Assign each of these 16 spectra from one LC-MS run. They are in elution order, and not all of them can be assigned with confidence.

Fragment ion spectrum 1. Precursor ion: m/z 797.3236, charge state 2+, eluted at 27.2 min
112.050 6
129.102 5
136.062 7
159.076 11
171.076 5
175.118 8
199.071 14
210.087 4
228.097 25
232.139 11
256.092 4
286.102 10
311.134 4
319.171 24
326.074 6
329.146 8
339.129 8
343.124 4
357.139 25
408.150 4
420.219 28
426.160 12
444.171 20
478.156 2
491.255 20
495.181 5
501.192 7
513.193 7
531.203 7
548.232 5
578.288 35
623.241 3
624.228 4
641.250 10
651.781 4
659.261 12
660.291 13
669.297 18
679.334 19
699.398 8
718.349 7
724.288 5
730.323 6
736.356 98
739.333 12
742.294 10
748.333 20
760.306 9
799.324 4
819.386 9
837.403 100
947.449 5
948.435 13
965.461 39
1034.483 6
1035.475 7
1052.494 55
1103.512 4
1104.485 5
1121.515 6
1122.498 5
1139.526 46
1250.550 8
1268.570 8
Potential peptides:
1) TGS(ph)ESSQTGTSATSGR, probability 98%
Fragment annotation: 175.12 = y1 | 232.14 = y2 | 319.17 = y3 | 420.22 = y4 | 491.26 = y5 | 578.29 = y6 | 679.33 = y7 | 736.36 = y8 | 837.40 = y9 | 965.46 = y10 | 1052.49 = y11 | 1139.53 = y12 | 1268.57 = y13 | 159.08 = b2 | 326.07 = b3 | 718.35 = y8-18 | 819.39 = y9-18 | 947.45 = y10-18 | 948.44 = y10-17 | 1034.48 = y11-18 | 1035.48 = y11-17 | 1121.52 = y12-18 | 1122.50 = y12-17 | 1250.55 = y13-18 | 669.30 = y14-98^2 | 228.10 = b3-98 | 357.14 = b4-98 | 444.17 = b5-98 | 531.20 = b6-98 | 659.26 = b7-98 | 760.31 = b8-98 | 748.33 = precursor-98^2

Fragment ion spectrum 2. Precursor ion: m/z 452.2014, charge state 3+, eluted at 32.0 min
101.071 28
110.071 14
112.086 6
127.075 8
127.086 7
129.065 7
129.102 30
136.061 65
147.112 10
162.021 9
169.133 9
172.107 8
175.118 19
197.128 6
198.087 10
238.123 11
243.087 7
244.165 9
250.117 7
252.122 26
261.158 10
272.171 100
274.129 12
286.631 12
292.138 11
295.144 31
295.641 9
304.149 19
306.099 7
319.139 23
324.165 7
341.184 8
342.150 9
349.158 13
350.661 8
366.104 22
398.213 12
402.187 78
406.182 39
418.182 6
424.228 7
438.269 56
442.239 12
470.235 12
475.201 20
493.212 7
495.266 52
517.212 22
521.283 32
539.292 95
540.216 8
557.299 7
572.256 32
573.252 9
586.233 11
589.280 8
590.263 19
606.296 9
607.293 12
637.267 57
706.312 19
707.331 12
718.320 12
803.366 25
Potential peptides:
1) GPHGGPSQPTS(ph)PR, probability 90%
2) GPHGGPSQPT(ph)SPR, probability 5%
Too few site-determining ions to place the modification firmly.
Fragment annotation (top candidate): 175.12 = y1 | 272.17 = y2 | 540.22 = y4 | 637.27 = y5 | 319.14 = y5^2 | 292.14 = b3 | 349.16 = b4 | 406.18 = b5 | 252.12 = b6^2 | 590.26 = b7 | 295.64 = b7^2 | 718.32 = b8 | 442.24 = y4-98 | 539.29 = y5-98 | 274.13 = b3-18 | 572.26 = b7-18 | 286.63 = b7-18^2 | 350.66 = b8-18^2 | 127.09 = a2 | 366.10 = internal-PTS(ph) | 101.07 = immonium Q | 110.07 = immonium H | 112.09 = immonium R-17

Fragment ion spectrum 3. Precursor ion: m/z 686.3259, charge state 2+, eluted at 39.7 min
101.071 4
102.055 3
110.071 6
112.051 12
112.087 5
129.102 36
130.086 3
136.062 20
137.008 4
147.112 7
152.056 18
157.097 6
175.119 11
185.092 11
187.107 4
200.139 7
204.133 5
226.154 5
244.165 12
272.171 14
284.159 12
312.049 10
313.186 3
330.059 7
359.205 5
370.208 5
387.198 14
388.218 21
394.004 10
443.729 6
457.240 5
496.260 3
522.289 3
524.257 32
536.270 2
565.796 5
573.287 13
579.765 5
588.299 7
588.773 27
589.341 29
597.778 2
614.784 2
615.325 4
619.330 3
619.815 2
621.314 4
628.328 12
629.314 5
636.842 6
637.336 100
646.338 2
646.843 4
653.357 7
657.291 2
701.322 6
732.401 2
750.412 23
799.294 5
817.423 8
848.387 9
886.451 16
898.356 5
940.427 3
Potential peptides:
1) TERHPPVS(ph)PSGK, probability 99%
Fragment annotation: 147.11 = y1 | 204.13 = y2 | 388.22 = y4 | 848.39 = y8 | 387.20 = b3 | 524.26 = b4 | 621.31 = b5 | 817.42 = b7 | 129.10 = y1-18 | 130.09 = y1-17 | 187.11 = y2-17 | 370.21 = y4-18 | 457.24 = y5-98 | 653.36 = y7-98 | 750.41 = y8-98 | 522.29 = y10-98^2 | 886.45 = b8-98 | 443.73 = b8-98^2 | 359.21 = a3 | 496.26 = a4 | 637.34 = precursor-98^2 | 157.10 = internal-PS-28 | 185.09 = internal-PS | 102.06 = immonium E | 110.07 = immonium H | 112.09 = immonium R-17

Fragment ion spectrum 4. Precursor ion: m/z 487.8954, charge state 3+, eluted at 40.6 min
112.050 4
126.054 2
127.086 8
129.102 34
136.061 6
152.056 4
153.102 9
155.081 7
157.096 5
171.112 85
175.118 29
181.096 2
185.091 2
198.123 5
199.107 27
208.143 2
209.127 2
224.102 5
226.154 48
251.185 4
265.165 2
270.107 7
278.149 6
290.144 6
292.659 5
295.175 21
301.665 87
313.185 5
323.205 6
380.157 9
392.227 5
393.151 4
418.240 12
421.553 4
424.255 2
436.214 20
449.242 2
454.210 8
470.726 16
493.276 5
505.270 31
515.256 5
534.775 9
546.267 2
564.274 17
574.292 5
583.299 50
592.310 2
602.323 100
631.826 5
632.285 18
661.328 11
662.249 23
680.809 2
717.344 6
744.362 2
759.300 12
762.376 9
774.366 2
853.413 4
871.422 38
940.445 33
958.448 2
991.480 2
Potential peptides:
1) TPPKS(ph)PGDPSKDR, probability 99%
Protein match: Tubulin polymerization-promoting protein (TPPP, F6YD17)
Location: 14-26
Protein's organism: Macaca mulatta
Fragment annotation: 175.12 = y1 | 290.14 = y2 | 418.24 = y3 | 505.27 = y4 | 602.32 = y5 | 301.67 = y5^2 | 717.34 = y6 | 774.37 = y7 | 871.42 = y8 | 436.21 = y8^2 | 632.29 = y11^2 | 680.81 = y12^2 | 454.21 = y12^3 | 199.11 = b2 | 424.26 = b4 | 292.66 = y5-18^2 | 853.41 = y8-18 | 940.45 = y9-98 | 470.73 = y9-98^2 | 534.78 = y10-98^2 | 583.30 = y11-98^2 | 631.83 = y12-98^2 | 181.10 = b2-18 | 278.15 = b3-18 | 493.28 = b5-98 | 762.38 = b8-98 | 171.11 = a2 | 127.09 = internal-PG-28 | 155.08 = internal-PG | 157.10 = internal-PS-28 | 185.09 = internal-PS | 226.15 = internal-PK | 270.11 = internal-PGD | 295.18 = internal-PSK-18 | 313.19 = internal-PSK | 323.21 = internal-PPK | 393.15 = internal-PKS(ph) | 662.25 = internal-PKS(ph)PGD

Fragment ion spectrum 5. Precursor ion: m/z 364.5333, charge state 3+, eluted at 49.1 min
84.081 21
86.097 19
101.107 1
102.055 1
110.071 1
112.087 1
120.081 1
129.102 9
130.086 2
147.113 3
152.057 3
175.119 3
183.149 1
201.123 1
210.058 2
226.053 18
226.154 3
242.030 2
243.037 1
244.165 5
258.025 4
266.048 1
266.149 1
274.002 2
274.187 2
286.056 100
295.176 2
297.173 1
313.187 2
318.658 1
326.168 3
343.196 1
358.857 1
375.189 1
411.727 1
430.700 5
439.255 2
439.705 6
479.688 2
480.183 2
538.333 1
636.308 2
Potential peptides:
1) KVDLPKS(ph)PK, probability 99%
Fragment annotation: 147.11 = y1 | 244.17 = y2 | 636.31 = y5 | 318.66 = y5^2 | 343.20 = b3 | 129.10 = y1-18 | 130.09 = y1-17 | 226.15 = y2-18 | 313.19 = y3-98 | 538.33 = y5-98 | 326.17 = b3-17 | 439.26 = b4-17 | 101.11 = a1 | 358.86 = precursor-17^3 | 84.08 = immonium K-17 | 86.10 = immonium L/I

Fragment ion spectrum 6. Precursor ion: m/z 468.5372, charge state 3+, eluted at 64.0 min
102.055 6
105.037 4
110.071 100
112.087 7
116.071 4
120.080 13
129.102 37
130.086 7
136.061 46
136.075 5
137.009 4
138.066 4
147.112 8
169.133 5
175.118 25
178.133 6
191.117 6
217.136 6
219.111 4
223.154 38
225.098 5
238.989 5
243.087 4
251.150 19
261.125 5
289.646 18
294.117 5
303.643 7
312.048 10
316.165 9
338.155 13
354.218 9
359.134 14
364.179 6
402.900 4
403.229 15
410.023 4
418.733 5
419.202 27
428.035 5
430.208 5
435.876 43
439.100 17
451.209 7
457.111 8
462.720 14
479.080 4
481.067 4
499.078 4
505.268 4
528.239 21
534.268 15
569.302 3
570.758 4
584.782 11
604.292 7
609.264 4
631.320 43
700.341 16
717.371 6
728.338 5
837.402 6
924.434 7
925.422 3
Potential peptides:
1) HIMSHS(ph)PMVER, probability 99%
Fragment annotation: 175.12 = y1 | 403.23 = y3 | 534.27 = y4 | 631.32 = y5 | 316.17 = y5^2 | 251.15 = b2 | 303.64 = b5^2 | 700.34 = y6-98 | 837.40 = y7-98 | 419.20 = y7-98^2 | 924.43 = y8-98 | 462.72 = y8-98^2 | 528.24 = y9-98^2 | 584.78 = y10-98^2 | 364.18 = b3-18 | 451.21 = b4-18 | 338.16 = b6-98^2 | 223.15 = a2 | 435.88 = precursor-98^3 | 225.10 = internal-SH | 102.06 = immonium E | 110.07 = immonium H | 112.09 = immonium R-17

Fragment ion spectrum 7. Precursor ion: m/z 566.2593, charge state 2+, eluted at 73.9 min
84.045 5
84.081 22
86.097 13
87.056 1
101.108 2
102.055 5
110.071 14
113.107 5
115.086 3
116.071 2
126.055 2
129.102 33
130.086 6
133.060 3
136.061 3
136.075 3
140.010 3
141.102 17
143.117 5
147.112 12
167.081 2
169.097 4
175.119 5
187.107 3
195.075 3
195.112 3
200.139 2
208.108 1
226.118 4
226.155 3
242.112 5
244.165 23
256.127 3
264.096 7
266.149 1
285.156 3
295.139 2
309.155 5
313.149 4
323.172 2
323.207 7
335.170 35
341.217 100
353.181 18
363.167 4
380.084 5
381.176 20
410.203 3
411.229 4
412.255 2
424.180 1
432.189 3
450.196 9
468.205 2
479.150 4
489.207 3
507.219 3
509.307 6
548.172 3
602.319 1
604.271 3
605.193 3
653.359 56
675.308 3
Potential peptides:
1) (pyro)-QTS(ph)VSGPAPPK, probability 65%
2) (pyro)-QT(ph)SVSGPAPPK, probability 30%
Too few site-determining ions to place the modification firmly.
Protein match: Synapsin-1 (SYN1, H9EU66)
Location: 566-576
Protein's organism: Macaca mulatta
Fragment annotation (top candidate): 147.11 = y1 | 244.17 = y2 | 341.22 = y3 | 412.26 = y4 | 509.31 = y5 | 653.36 = y7 | 380.08 = b3 | 479.15 = b4 | 129.10 = y1-18 | 130.09 = y1-17 | 226.16 = y2-18 | 323.21 = y3-18 | 411.23 = y9-98^2 | 195.08 = b2-18 | 381.18 = b4-98 | 468.21 = b5-98 | 548.17 = b5-18 | 605.19 = b6-18 | 84.05 = a1 | 141.10 = internal-PA-28 | 169.10 = internal-PA | 187.11 = internal-VS | 195.11 = internal-PP | 226.12 = internal-GPA | 242.11 = internal-SGP | 266.15 = internal-PAP | 313.15 = internal-SGPA | 323.17 = internal-GPAP | 84.08 = immonium K-17 | 101.11 = immonium K

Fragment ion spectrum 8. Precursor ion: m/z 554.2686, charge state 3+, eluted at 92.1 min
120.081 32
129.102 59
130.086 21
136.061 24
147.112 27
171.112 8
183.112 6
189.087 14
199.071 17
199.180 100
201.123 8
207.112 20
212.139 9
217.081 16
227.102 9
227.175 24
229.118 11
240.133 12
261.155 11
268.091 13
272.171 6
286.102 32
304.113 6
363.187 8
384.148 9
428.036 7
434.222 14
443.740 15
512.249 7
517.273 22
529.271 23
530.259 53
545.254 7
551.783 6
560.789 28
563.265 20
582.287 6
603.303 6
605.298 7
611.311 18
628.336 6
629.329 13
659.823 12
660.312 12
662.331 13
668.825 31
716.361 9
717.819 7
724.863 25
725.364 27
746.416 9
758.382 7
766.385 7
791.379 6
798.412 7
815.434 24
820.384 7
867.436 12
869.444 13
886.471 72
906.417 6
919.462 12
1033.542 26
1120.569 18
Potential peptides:
1) LLDTSFAS(ph)SERLNK, probability 95%
Fragment annotation: 147.11 = y1 | 261.16 = y2 | 746.42 = y6 | 660.31 = y11^2 | 717.82 = y12^2 | 227.18 = b2 | 129.10 = y1-18 | 130.09 = y1-17 | 815.43 = y7-98 | 886.47 = y8-98 | 443.74 = y8-98^2 | 1033.54 = y9-98 | 517.27 = y9-98^2 | 1120.57 = y10-98 | 560.79 = y10-98^2 | 611.31 = y11-98^2 | 668.83 = y12-98^2 | 725.36 = y13-98^2 | 199.18 = a2 | 189.09 = internal-TS | 199.07 = internal-DT-18 | 201.12 = internal-LD-28 | 217.08 = internal-DT | 229.12 = internal-LD | 286.10 = internal-DTS-18 | 304.11 = internal-DTS | 120.08 = immonium F

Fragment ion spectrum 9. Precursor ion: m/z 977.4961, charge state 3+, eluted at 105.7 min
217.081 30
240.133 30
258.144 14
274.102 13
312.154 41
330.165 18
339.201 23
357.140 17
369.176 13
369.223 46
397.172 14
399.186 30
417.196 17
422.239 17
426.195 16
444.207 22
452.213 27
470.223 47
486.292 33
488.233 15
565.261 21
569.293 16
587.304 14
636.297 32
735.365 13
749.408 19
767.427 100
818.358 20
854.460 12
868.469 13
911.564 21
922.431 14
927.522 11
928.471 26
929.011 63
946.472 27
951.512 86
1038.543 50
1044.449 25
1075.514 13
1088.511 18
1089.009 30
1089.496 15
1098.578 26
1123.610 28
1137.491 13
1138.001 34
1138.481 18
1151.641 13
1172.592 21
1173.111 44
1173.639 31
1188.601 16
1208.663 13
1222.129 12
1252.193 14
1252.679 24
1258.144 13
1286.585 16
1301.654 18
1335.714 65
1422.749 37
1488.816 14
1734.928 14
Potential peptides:
1) DTISAVSGGKLS(ph)PSKSPSLSPSPPSPLEK, probability 85%
2) DTISAVS(ph)GGKLSPSKSPSLSPSPPSPLEK, probability 10%
Too few site-determining ions to place the modification firmly.
Fragment annotation (top candidate): 486.29 = y4 | 767.43 = y7 | 854.46 = y8 | 951.51 = y9 | 1038.54 = y10 | 1335.71 = y13 | 1422.75 = y14 | 1734.93 = y17 | 1172.59 = y23^2 | 1222.13 = y24^2 | 217.08 = b2 | 330.17 = b3 | 417.20 = b4 | 488.23 = b5 | 587.30 = b6 | 258.14 = y2-18 | 1123.61 = y23-98^2 | 1208.66 = y25-98^2 | 312.15 = b3-18 | 399.19 = b4-18 | 470.22 = b5-18 | 569.29 = b6-18 | 1098.58 = b12-98 | 369.18 = internal-SPSP

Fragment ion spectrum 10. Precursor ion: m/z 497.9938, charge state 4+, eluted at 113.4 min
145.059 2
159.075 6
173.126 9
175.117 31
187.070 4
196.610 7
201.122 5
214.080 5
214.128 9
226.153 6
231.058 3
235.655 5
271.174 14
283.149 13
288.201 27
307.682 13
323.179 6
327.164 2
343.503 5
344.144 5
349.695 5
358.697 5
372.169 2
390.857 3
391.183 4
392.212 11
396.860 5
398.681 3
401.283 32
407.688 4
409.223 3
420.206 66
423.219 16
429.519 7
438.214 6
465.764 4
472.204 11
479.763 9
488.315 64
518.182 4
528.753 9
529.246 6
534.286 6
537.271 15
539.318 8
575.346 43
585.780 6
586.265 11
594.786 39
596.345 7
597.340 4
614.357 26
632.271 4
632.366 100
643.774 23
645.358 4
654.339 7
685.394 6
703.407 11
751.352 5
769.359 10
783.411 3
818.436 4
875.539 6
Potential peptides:
1) RGS(ph)HPKAELDDAGSSLLR, probability 99%
Protein match: Proline-rich transmembrane protein 3 (PRRT3, F7HJU3)
Location: 853-870
Protein's organism: Macaca mulatta
Fragment annotation: 175.12 = y1 | 288.20 = y2 | 401.28 = y3 | 488.32 = y4 | 575.35 = y5 | 632.37 = y6 | 703.41 = y7 | 818.44 = y8 | 214.13 = b2 | 518.18 = b4 | 372.17 = b6^2 | 407.69 = b7^2 | 472.20 = b8^2 | 528.75 = b9^2 | 586.27 = b10^2 | 643.77 = b11^2 | 429.52 = b11^3 | 271.17 = y2-17 | 235.66 = y4-18^2 | 614.36 = y6-18 | 307.68 = y6-18^2 | 685.39 = y7-18 | 283.15 = b3-98 | 420.21 = b4-98 | 645.36 = b6-98 | 323.18 = b6-98^2 | 358.70 = b7-98^2 | 398.68 = b7-18^2 | 423.22 = b8-98^2 | 479.76 = b9-98^2 | 537.27 = b10-98^2 | 594.79 = b11-98^2 | 145.06 = internal-GS | 159.08 = internal-DA-28 | 173.13 = internal-SL-28 | 187.07 = internal-DA | 201.12 = internal-SL | 226.15 = internal-PK | 231.06 = internal-DD | 344.14 = internal-LDD | 539.32 = internal-PKAEL | 654.34 = internal-PKAELD

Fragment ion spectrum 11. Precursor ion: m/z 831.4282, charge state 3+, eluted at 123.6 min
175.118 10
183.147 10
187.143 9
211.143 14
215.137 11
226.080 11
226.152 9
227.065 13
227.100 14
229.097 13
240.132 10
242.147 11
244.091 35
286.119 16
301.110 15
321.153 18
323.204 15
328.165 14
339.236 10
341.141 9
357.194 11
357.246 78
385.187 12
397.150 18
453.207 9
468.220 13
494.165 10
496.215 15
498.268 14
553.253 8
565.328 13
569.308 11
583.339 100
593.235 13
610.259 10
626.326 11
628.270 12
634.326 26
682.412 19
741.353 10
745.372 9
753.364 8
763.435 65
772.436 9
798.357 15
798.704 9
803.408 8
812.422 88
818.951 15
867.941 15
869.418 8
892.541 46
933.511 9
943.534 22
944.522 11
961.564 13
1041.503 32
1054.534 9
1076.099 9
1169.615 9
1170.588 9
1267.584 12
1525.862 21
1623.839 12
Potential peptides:
1) DQGPMVLQPPKNQS(ph)PIVPEPLK, probability 90%
Fragment annotation: 357.25 = y3 | 583.34 = y5 | 682.41 = y6 | 892.54 = y8 | 1623.84 = y14 | 812.42 = y14^2 | 244.09 = b2 | 301.11 = b3 | 628.27 = b6 | 741.35 = b7 | 869.42 = b8 | 339.24 = y3-18 | 565.33 = y5-18 | 961.56 = y9-98 | 1525.86 = y14-98 | 763.44 = y14-98^2 | 803.41 = y14-18^2 | 867.94 = y15-17^2 | 1076.10 = y20-98^2 | 226.08 = b2-18 | 227.07 = b2-17 | 610.26 = b6-18 | 183.15 = internal-PI-28 | 211.14 = internal-PI | 226.15 = internal-PK | 227.10 = internal-PE | 229.10 = internal-PM | 242.15 = internal-LQ | 286.12 = internal-GPM | 323.20 = internal-PPK | 328.17 = internal-PMV | 385.19 = internal-GPMV | 569.31 = internal-PMVLQ

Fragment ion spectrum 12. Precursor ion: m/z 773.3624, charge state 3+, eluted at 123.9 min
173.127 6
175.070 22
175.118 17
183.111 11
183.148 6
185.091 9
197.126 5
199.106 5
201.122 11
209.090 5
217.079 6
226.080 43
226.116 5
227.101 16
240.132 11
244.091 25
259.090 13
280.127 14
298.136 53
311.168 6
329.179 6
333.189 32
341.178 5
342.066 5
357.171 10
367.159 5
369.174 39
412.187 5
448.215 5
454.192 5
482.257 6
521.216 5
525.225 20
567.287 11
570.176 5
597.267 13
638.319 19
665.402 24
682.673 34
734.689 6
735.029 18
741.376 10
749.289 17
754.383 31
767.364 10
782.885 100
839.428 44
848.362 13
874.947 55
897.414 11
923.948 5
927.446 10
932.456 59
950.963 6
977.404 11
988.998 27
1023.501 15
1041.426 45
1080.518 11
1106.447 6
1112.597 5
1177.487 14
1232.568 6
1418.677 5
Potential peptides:
1) SSS(ph)LDALGPTRKEEEASFWK, probability 95%
Fragment annotation: 333.19 = y2 | 567.29 = y4 | 638.32 = y5 | 767.36 = y6 | 782.89 = y13^2 | 839.43 = y14^2 | 874.95 = y15^2 | 932.46 = y16^2 | 989.00 = y17^2 | 175.07 = b2 | 342.07 = b3 | 570.18 = b5 | 923.95 = y16-17^2 | 1023.50 = y18-98^2 | 244.09 = b3-98 | 357.17 = b4-98 | 199.11 = internal-PT | 259.09 = internal-EE

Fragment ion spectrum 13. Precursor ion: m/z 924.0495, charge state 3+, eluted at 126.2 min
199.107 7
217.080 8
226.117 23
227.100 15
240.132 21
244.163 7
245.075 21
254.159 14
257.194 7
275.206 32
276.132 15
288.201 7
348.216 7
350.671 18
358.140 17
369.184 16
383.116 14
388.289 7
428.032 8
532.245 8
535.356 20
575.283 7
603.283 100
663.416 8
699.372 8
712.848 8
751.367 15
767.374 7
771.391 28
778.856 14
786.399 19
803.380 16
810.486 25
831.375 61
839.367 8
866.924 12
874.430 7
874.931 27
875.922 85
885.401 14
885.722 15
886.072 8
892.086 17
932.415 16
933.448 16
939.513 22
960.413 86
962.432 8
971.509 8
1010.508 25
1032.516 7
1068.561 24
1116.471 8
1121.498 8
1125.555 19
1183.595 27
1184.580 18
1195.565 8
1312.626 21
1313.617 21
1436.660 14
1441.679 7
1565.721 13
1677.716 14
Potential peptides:
1) RPDYAPMESS(ph)DEEDEEFQFIKK, probability 65%
2) RPDYAPMES(ph)SDEEDEEFQFIKK, probability 25%
Too few site-determining ions to place the modification firmly.
Fragment annotation (top candidate): 275.21 = y2 | 388.29 = y3 | 535.36 = y4 | 663.42 = y5 | 810.49 = y6 | 939.51 = y7 | 1068.56 = y8 | 1183.60 = y9 | 1312.63 = y10 | 1441.68 = y11 | 778.86 = y12^2 | 254.16 = b2 | 369.18 = b3 | 532.25 = b4 | 603.28 = b5 | 350.67 = b6^2 | 831.38 = b7 | 960.41 = b8 | 257.19 = y2-18 | 1116.47 = b10-98 | 803.38 = a7 | 932.42 = a8 | 217.08 = internal-ES | 245.08 = internal-DE | 276.13 = internal-FQ | 358.14 = internal-PME

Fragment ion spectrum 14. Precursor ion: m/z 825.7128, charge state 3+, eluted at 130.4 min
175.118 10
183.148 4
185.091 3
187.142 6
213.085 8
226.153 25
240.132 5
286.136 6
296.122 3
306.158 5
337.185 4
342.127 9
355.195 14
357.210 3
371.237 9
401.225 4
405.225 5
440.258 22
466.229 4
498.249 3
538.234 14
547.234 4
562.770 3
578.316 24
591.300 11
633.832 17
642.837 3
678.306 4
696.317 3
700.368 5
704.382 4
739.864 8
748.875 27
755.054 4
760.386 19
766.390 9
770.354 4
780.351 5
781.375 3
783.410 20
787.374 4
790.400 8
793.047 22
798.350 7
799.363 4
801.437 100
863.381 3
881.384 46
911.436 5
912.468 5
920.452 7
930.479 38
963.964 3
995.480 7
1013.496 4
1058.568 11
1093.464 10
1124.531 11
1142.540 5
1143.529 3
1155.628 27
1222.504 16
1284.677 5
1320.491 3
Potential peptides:
1) TIRS(ph)PYT(ph)PDEPKEPIWVMR, probability 95%
Fragment annotation: 175.12 = y1 | 306.16 = y2 | 405.23 = y3 | 591.30 = y4 | 704.38 = y5 | 801.44 = y6 | 401.23 = y6^2 | 930.48 = y7 | 1058.57 = y8 | 1155.63 = y9 | 578.32 = y9^2 | 1284.68 = y10 | 642.84 = y10^2 | 748.88 = y12^2 | 371.24 = b3 | 538.23 = b4 | 798.35 = b6 | 1320.49 = b10 | 912.47 = y7-18 | 633.83 = y10-18^2 | 739.86 = y12-18^2 | 790.40 = y13-98^2 | 920.45 = y15-98^2 | 440.26 = b4-98 | 700.37 = b6-98 | 881.38 = b7-98 | 1093.46 = b9-98 | 547.23 = b9-98^2 | 1222.50 = b10-98 | 187.14 = a2 | 770.35 = a6 | 793.05 = precursor-98^3 | 185.09 = internal-PD-28 | 213.09 = internal-PD | 226.15 = internal-PK | 337.19 = internal-EPK-18 | 342.13 = internal-PDE | 355.20 = internal-EPK | 696.32 = internal-PDEPKE

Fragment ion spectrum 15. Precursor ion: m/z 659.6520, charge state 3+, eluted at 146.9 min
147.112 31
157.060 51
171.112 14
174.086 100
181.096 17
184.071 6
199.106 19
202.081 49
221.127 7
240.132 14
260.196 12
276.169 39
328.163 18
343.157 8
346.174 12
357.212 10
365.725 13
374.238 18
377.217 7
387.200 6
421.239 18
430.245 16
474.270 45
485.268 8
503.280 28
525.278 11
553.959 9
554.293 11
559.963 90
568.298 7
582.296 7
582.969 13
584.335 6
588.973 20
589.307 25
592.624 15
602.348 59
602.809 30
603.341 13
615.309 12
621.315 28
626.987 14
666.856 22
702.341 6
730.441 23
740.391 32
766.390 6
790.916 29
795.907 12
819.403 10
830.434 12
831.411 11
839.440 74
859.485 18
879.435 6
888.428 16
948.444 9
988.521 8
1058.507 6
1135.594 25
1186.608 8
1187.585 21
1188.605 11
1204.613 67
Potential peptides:
1) NSPTFKS(ph)FEEKVENLK, probability 99%
Fragment annotation: 147.11 = y1 | 260.20 = y2 | 374.24 = y3 | 503.28 = y4 | 602.35 = y5 | 730.44 = y6 | 365.73 = y6^2 | 859.49 = y7 | 430.25 = y7^2 | 988.52 = y8 | 1135.59 = y9 | 568.30 = y9^2 | 888.43 = y14^2 | 592.62 = y14^3 | 202.08 = b2 | 357.21 = y3-17 | 485.27 = y4-18 | 584.34 = y5-18 | 421.24 = y7-18^2 | 1204.61 = y10-98 | 602.81 = y10-98^2 | 666.86 = y11-98^2 | 740.39 = y12-98^2 | 790.92 = y13-98^2 | 839.44 = y14-98^2 | 184.07 = b2-18 | 174.09 = a2 | 626.99 = precursor-98^3 | 171.11 = internal-PT-28 | 181.10 = internal-PT-18 | 199.11 = internal-PT | 276.17 = internal-FK | 328.16 = internal-PTF-18 | 343.16 = internal-VEN | 346.17 = internal-PTF | 377.22 = internal-TFK | 474.27 = internal-PTFK

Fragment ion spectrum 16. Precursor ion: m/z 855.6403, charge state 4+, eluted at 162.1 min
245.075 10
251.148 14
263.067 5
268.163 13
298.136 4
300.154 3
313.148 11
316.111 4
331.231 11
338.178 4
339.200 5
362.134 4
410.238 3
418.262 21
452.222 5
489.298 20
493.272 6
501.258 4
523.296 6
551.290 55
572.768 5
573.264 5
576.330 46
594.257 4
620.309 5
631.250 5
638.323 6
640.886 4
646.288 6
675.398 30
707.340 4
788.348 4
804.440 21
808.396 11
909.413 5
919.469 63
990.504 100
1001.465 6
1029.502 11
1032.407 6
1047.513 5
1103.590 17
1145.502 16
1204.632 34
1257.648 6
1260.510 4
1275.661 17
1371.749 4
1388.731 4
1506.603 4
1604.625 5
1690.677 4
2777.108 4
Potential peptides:
1) HLSNVSS(ph)TGS(ph)IDM(ox)VDSPQLATLADEVSASLAK, probability 40%
2) HLSNVSS(ph)TGSIDM(ox)VDS(ph)PQLATLADEVSASLAK, probability 20%
3) HLSNVSST(ph)GS(ph)IDM(ox)VDSPQLATLADEVSASLAK, probability 15%
4) HLSNVSS(ph)T(ph)GSIDM(ox)VDSPQLATLADEVSASLAK, probability 10%
5) another sequence or form, probability 15%
Too few site-determining ions to place the modification firmly.
Fragment annotation (top candidate): 331.23 = y3 | 418.26 = y4 | 489.30 = y5 | 576.33 = y6 | 675.40 = y7 | 804.44 = y8 | 919.47 = y9 | 990.50 = y10 | 1103.59 = y11 | 1204.63 = y12 | 1275.66 = y13 | 251.15 = b2 | 338.18 = b3 | 452.22 = b4 | 551.29 = b5 | 638.32 = b6 | 1257.65 = y13-18 | 620.31 = b6-18 | 707.34 = b7-98 | 808.40 = b8-98 | 1032.41 = b10-98 | 1145.50 = b11-98 | 1260.51 = b12-98 | 1506.60 = b14-98 | 523.30 = a5 | 245.08 = internal-DE | 263.07 = internal-DM(ox) | 300.15 = internal-LAD | 313.15 = internal-SPQ | 316.11 = internal-ADE | 339.20 = internal-PQL | 362.13 = internal-DM(ox)V | 410.24 = internal-PQLA

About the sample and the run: Species in the dataset: Macaca mulatta and Rattus norvegicus. The study develops an antibody-free, single-shot LC-MS/MS method to profile phosphorylation across the whole heat-stable tau protein, first in young versus aged rat frontal cortex and then in rhesus macaque prefrontal cortex. Macaques of different ages, young (<18 years) and aged (>18 years), including an aged animal with known low tau phosphorylation, were analysed. Each sample was run as total lysate and after TiO2 phosphopeptide enrichment, using either DTT or TCEP reduction. Heat-stable (boiled, high salt, beta-mercaptoethanol) brain lysate; DTT or TCEP reduction, iodoacetamide alkylation, trypsin digestion, C18 desalting; total or TiO2-enriched phosphopeptides; nanoAcquity C18 140 min gradient, Q Exactive Plus, top-20 DDA HCD. Experimental condition: material: dorsolateral prefrontal cortex; time: 25.3 years of age; age group: aged; extract: heat-stable fraction, TiO2 phosphopeptide enrichment. For digestion, trypsin was used.